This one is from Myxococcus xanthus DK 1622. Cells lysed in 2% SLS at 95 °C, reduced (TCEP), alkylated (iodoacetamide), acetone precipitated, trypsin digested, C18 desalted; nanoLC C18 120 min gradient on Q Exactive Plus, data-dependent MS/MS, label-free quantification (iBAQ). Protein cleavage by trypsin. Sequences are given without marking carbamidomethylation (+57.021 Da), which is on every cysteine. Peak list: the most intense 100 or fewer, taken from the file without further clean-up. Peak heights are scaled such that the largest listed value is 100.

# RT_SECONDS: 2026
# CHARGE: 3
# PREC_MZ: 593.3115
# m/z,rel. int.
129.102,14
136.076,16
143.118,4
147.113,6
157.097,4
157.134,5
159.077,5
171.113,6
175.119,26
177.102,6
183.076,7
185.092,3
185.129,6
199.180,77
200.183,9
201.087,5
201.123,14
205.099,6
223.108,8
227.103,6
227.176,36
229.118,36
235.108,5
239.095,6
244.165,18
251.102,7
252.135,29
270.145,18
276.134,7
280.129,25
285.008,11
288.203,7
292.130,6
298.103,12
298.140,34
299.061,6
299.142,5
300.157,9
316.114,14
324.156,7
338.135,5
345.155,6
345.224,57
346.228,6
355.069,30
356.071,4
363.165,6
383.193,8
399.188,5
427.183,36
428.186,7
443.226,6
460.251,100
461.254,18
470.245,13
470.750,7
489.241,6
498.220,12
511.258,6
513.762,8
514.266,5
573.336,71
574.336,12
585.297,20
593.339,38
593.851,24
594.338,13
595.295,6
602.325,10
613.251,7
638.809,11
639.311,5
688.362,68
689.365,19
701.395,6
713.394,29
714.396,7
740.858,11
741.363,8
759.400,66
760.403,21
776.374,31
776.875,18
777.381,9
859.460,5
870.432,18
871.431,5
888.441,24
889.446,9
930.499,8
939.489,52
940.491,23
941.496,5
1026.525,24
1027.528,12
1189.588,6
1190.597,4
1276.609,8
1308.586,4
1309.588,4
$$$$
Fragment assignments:
| m/z | ion |
|---|---|
| 129.102 | y1-H2O |
| 136.076 | immonium Y |
| 147.113 | y1 |
| 199.180 | a2 |
| 200.183 | a2 iso1 |
| 227.176 | b2 |
| 244.165 | y2 |
| 276.134 | internal AGF |
| 292.130 | internal GFS |
| 300.157 | y5-NH3 2+ |
| 324.156 | internal PEP |
| 338.135 | internal SYS |
| 363.165 | internal AGFS |
| 470.245 | y8 2+ |
| 470.750 | y8 2+ iso1 |
| 513.762 | y9 2+ |
| 514.266 | y9 2+ iso1 |
| 595.295 | y10 2+ |
| 638.809 | y11 2+ |
| 639.311 | y11 2+ iso1 |
| 713.394 | y6 |
| 714.396 | y6 iso1 |
| 740.858 | y13 2+ |
| 741.363 | y13 2+ iso1 |
| 776.374 | y14 2+ |
| 776.875 | y14 2+ iso1 |
| 777.381 | y14 2+ iso2 |
| 939.489 | y8 |
| 940.491 | y8 iso1 |
| 941.496 | y8 iso2 |
| 1026.525 | y9 |
| 1027.528 | y9 iso1 |
| 1189.588 | y10 |
| 1190.597 | y10 iso1 |
| 1276.609 | y11 |
Rank 1: LLAGFSYSPEPSREPK, probability 0.99
Elemental formula: C81H124N20O25; Mass error: +4.5 ppm; Backbone bonds with an ion: 9 of 15; From protein: OmpA domain protein (MXAN_5598, Q1D0T6); Residues: 2406-2421; Observed mass: 1776.913 Da; Stretches of unproven order: G4-F5, P9-E10, P11-E14